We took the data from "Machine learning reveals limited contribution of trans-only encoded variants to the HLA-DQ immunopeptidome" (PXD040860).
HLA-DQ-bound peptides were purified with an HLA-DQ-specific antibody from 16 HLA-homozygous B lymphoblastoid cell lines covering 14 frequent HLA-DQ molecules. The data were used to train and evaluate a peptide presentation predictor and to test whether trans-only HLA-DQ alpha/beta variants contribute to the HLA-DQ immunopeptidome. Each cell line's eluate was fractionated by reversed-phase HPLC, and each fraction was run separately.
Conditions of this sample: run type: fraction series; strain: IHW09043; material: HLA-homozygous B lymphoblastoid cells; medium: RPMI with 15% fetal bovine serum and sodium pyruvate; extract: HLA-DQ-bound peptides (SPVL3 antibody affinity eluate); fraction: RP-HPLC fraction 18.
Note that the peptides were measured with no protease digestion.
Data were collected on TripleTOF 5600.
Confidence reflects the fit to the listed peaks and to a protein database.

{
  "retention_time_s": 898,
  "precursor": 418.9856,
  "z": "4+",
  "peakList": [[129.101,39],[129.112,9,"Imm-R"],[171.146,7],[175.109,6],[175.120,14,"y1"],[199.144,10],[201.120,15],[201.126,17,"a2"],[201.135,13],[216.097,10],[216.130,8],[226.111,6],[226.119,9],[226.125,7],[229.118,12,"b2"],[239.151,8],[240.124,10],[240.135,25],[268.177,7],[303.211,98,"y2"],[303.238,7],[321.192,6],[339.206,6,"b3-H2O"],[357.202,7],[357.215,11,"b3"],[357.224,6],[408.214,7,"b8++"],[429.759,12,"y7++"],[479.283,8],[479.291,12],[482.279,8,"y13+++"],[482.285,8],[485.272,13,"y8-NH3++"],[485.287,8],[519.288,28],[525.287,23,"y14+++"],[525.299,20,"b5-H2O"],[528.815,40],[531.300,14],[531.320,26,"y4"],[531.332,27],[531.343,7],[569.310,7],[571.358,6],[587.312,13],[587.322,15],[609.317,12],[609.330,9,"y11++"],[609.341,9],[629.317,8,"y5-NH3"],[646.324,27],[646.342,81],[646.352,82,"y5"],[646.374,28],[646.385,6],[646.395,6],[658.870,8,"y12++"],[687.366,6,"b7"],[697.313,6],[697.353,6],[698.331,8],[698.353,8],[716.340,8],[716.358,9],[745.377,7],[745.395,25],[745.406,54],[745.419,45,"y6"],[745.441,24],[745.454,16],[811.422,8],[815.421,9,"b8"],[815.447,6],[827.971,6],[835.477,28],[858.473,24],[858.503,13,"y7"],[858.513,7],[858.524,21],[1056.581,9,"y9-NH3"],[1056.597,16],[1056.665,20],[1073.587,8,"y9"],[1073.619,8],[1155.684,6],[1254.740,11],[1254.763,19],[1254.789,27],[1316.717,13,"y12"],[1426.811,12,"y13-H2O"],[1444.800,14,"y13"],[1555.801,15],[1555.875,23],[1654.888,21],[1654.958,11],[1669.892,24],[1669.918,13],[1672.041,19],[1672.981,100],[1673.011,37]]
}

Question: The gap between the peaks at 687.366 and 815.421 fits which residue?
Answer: Subtraction gives 128.055, which matches the residue mass of glutamine (Q) (128.059).

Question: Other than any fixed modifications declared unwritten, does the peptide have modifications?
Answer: None.

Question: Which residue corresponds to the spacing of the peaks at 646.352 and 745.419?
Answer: The separation is 99.067, consistent with valine (V) at residue mass 99.068.

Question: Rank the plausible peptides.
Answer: VEKVSGSQIVDIDKR
Confidence: 99%